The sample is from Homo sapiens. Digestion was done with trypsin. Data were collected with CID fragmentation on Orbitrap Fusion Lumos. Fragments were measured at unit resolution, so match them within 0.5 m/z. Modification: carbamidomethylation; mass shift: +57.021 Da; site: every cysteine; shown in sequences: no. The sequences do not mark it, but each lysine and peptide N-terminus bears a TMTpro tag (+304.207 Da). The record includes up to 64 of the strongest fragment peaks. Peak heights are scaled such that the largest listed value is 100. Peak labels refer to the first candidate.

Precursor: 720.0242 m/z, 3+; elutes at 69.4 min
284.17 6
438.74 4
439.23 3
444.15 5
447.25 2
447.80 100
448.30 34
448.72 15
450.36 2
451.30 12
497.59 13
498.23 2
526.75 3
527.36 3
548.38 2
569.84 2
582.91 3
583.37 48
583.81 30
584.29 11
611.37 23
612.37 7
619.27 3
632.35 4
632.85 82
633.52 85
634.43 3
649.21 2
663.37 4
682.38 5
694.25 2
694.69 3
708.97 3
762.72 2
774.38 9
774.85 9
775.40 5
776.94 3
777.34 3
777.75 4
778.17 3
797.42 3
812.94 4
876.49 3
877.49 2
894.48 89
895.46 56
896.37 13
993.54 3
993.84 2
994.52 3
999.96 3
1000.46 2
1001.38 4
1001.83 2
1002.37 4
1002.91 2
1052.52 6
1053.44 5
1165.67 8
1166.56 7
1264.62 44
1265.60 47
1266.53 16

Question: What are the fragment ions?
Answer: 447.80: y5++ | 894.48: y5 | 632.85: b8++ | 895.46: y5 M+1 | 583.37: b7++ | 1264.62: b8 | 611.37: y2 | 497.59: y6++ | 451.30: y1 | 774.38: b11++ | 1165.67: b7 | 1166.56: b7 M+1 | 612.37: y2 M+1 | 1052.52: b6 | 682.38: y3 | 1053.44: b6 M+1 | 526.75: b6++ | 876.49: y5-H2O | 797.42: y4 | 993.54: y6 | 777.34: b4

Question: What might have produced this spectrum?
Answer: DIDECDIVPDACK
Estimated confidence: 99%
Next best: none close

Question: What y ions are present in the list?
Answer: y1, y2, y3, y4, y5 and y6.

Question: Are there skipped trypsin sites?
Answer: There are none.